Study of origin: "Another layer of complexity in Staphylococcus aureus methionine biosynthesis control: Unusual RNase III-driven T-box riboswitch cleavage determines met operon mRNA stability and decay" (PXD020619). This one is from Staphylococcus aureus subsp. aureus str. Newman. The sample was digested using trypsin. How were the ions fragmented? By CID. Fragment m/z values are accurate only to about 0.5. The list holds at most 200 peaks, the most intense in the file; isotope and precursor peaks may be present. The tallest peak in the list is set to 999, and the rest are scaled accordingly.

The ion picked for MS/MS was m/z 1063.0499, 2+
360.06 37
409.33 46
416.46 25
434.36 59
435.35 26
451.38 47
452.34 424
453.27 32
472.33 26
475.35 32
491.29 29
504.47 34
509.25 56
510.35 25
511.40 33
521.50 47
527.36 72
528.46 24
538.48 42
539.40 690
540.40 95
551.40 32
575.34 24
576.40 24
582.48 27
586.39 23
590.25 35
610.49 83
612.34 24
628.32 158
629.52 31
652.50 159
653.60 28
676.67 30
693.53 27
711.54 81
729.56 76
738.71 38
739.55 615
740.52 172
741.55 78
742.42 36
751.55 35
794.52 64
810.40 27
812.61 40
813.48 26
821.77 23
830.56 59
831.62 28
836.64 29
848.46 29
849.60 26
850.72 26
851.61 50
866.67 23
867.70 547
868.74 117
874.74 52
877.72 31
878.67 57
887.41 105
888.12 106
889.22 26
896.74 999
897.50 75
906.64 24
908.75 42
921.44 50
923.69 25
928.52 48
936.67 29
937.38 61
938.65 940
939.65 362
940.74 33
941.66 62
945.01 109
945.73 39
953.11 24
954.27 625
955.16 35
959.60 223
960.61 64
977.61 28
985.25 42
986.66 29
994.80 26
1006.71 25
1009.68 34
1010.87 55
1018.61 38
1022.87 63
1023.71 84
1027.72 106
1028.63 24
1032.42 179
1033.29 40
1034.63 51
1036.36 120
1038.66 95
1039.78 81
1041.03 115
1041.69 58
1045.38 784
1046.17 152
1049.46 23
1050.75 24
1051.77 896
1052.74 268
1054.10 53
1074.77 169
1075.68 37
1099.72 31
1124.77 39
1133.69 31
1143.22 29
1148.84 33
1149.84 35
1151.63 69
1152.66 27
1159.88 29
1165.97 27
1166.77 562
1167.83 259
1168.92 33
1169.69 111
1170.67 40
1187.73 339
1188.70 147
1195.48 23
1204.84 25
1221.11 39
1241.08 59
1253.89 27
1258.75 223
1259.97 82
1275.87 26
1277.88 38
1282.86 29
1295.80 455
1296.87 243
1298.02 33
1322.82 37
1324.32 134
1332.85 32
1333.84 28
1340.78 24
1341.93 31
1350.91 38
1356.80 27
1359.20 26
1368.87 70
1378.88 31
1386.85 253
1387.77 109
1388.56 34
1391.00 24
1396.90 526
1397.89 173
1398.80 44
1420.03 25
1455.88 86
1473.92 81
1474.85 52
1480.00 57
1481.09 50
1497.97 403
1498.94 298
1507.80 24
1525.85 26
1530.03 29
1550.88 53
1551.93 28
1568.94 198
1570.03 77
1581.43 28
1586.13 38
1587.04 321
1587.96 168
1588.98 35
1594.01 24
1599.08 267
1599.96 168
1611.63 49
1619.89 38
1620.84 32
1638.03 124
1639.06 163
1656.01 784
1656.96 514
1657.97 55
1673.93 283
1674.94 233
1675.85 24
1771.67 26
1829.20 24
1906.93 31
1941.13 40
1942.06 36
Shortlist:
1. AFDK(+8.01)GTTTEDIAQSISPGLR(+10.01) (confidence 99%)
Mods: a heavy SILAC label on K4 and a heavy SILAC label on R20
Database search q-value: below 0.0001
Species: Staphylococcus aureus
Precursor neutral mass: 2124.085 Da
Peak assignments: 539.40: y5 | 652.50: y6 | 739.55: y7 | 867.70: y8 | 938.65: y9 | 1051.77: y10 | 1166.77: y11 | 1295.80: y12 | 1396.90: y13 | 1497.97: y14 | 1599.08: y15 | 1656.01: y16 | 896.74: y17++ | 954.27: y18++ | 1027.72: y19++ | 527.36: b5 | 628.32: b6 | 729.56: b7 | 830.56: b8 | 959.60: b9 | 1074.77: b10 | 1187.73: b11 | 1258.75: b12 | 1386.85: b13 | 1473.92: b14 | 1587.04: b15 | 1673.93: b16 | 1941.13: b19 | 521.50: y5-H2O | 1148.84: y11-H2O | 1277.88: y12-H2O | 1378.88: y13-H2O | 1480.00: y14-H2O | 1638.03: y16-H2O | 1639.06: y16-NH3 | 610.49: b6-H2O | 711.54: b7-H2O | 812.61: b8-H2O | 941.66: b9-H2O | 1169.69: b11-H2O | 1368.87: b13-H2O | 1455.88: b14-H2O | 1568.94: b15-H2O | 452.34: y4 or b4-H2O | 528.46: b5 iso1 | 540.40: y5 iso1 | 629.52: b6 iso1 | 653.60: y6 iso1 | 740.52: y7 iso1 | 831.62: b8 iso1 | 868.74: y8 iso1 | 939.65: y9 iso1 | 960.61: b9 iso1 | 1052.74: y10 iso1 | 1075.68: b10 iso1 | 1167.83: y11 iso1 | 1188.70: b11 iso1 | 1296.87: y12 iso1 | 1387.77: b13 iso1 | 1397.89: y13 iso1 | 1474.85: b14 iso1 | 1481.09: y14-H2O iso1 | 1498.94: y14 iso1 | 1570.03: b15-H2O iso1 | 1587.96: b15 iso1 | 1599.96: y15 iso1 | 1656.96: y16 iso1 | 1674.94: b16 iso1 | 1942.06: b19 iso1